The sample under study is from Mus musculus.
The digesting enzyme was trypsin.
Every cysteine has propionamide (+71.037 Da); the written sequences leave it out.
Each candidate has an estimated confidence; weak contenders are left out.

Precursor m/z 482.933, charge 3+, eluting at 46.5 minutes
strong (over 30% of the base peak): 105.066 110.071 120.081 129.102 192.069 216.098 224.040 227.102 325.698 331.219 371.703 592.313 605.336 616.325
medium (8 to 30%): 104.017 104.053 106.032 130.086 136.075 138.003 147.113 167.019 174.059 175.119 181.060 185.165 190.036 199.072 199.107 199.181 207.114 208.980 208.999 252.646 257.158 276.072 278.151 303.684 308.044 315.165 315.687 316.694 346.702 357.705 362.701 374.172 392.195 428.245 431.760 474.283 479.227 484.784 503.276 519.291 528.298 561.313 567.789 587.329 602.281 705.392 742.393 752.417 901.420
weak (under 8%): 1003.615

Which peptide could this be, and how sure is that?
RISFTHIISNMK
Chance of being right: 99%
Runners-up: n/a

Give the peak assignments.
ion	m/z
imm H	110.071
b6^2	371.703
b5	605.336
y1-18	129.102
y5	592.313
imm F	120.081
y1	147.113
b7^2	428.245
b6	742.393
y6	705.392
y4	479.227
b5-18	587.329
imm M	104.053
b9-18^2	519.291
y2	278.151
y1-17	130.086
b6-18^2	362.701
internal ISN	315.165
y3	392.195
b8^2	484.784
b4^2	252.646
b9^2	528.298

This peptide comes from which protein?
Small ribosomal subunit protein mS31 (Mrps31, Q61733), residues 187 to 198.

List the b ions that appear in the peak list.
b4, b5, b6, b7, b8 and b9.

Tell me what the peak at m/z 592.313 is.
That's y5 at m/z 592.313, in other words the last 5 residues (ISNMK), charge 1+.

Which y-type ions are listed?
y1, y2, y3, y4, y5 and y6.